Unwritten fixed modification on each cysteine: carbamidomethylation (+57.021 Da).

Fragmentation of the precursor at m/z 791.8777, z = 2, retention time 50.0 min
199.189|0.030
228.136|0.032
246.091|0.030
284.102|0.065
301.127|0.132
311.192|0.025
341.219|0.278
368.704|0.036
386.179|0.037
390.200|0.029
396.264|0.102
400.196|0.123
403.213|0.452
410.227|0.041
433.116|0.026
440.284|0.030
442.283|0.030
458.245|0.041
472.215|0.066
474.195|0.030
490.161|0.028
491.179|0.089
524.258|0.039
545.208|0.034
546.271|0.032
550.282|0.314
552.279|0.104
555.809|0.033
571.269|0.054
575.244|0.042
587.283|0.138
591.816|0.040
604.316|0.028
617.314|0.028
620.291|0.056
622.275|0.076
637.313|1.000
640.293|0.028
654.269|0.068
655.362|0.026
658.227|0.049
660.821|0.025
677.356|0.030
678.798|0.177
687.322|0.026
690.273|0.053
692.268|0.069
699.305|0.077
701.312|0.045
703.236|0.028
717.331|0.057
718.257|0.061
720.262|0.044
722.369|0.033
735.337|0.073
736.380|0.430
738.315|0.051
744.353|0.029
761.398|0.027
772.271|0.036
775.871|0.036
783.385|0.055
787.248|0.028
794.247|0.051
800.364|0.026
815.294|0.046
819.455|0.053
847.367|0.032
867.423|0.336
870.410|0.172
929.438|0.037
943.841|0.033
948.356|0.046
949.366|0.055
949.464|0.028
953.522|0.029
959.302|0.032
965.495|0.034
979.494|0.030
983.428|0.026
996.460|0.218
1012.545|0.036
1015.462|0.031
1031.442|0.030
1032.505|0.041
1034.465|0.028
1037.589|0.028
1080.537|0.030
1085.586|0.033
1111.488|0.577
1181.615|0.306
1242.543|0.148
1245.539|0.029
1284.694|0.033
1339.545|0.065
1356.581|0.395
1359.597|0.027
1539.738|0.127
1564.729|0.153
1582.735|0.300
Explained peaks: y3 +PMR at 403.213; y4 +F at 550.282; y5 +S at 637.313; y6 +V at 736.380; y7 +M at 867.423; y8 +E at 996.460; y9 +D at 1111.488; y10 +M at 1242.543; y11 +N at 1356.581; y11²⁺ at 678.798; y12²⁺ +L at 735.337; b3 +ILN at 341.219; b5 +MD at 587.283; b7 +EM at 847.367; y3-NH3 at 386.179; y5-NH3 at 620.291; y11-NH3 at 1339.545; b6-NH3 at 699.305; b9-H2O at 1015.462; parent at 1582.735; LN internal at 228.136; NM internal at 246.091; NMDE internal at 490.161
Match: ILNMDEMVSFPMR 99%
Modifications: none; Monoisotopic mass: 1581.7353 Da; Precursor mass error: +3.5 ppm; Bond coverage: 10 of 12; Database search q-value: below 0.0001; Taxon: Flavobacterium johnsoniae; Measured neutral mass: 1581.741 Da

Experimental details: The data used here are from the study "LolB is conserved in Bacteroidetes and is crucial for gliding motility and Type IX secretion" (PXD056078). Sample origin: Flavobacterium johnsoniae. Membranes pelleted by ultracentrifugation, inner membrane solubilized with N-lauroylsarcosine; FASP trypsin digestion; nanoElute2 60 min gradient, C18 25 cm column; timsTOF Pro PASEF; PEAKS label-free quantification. The proteins underwent trypsin digestion. Acquisition instrument: timsTOF Pro.